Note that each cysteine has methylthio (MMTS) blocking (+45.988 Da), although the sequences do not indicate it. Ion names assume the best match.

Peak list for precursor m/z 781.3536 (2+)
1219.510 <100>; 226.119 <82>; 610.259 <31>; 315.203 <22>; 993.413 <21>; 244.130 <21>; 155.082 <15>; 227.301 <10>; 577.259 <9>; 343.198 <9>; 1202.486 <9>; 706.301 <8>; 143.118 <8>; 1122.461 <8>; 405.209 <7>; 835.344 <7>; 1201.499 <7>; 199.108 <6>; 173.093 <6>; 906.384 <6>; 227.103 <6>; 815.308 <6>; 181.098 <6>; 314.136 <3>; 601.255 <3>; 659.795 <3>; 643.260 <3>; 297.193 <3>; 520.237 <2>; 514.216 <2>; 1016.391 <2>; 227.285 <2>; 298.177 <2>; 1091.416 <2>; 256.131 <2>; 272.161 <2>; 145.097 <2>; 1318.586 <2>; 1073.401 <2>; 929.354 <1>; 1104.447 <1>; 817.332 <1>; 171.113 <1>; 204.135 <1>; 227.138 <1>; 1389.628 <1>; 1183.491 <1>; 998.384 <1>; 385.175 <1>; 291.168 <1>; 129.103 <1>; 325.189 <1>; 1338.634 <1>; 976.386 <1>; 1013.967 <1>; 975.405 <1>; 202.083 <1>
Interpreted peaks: 129.103 [y1-H2O]; 143.118 [internal-AV-CO]; 145.097 [a2]; 155.082 [b2-H2O]; 171.113 [internal-AV]; 173.093 [b2]; 199.108 [internal-PE-CO]; 202.083 [internal-NS]; 204.135 [y2]; 226.119 [b3-H2O]; 227.103 [internal-PE]; 244.130 [b3]; 272.161 [internal-TAV]; 291.168 [y3]; 314.136 [internal-PES]; 315.203 [a4]; 325.189 [b4-H2O]; 343.198 [b4]; 385.175 [internal-PESA]; 405.209 [y4]; 514.216 [internal-PESAE]; 520.237 [y5]; 577.259 [y6]; 601.255 [y12-H2O++]; 610.259 [y12++]; 643.260 [internal-PESAEE]; 659.795 [y13++]; 706.301 [y7]; 817.332 [y8-H2O]; 835.344 [y8]; 906.384 [y9]; 975.405 [y10-H2O]; 976.386 [y10-NH3]; 993.413 [y10]; 1104.447 [y11-H2O]; 1122.461 [y11]; 1201.499 [y12-H2O]; 1202.486 [y12-NH3]; 1219.510 [y12]; 1318.586 [y13]; 1389.628 [y14]
Sequences that fit:
1) ATAVPESAEEGDNSGK 99%
PTMs: none; Formula: C62H100N18O29; Cleavages seen: 13 of 15; Cleavage: one end was not made by the enzyme; Order not fixed by the main ion series: A1-T2, G15-K16

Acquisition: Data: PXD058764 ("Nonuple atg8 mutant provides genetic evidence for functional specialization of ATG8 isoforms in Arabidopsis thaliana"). Sample from Arabidopsis thaliana. Recorded for this sample: strain: Col-0; material: seedlings, 7-day-old; extract: streptavidin pull-down of biotinylated proteins, on-bead trypsin digest. Digestion of the proteins employed trypsin. Instrument and fragmentation method: Orbitrap Exploris 480, HCD.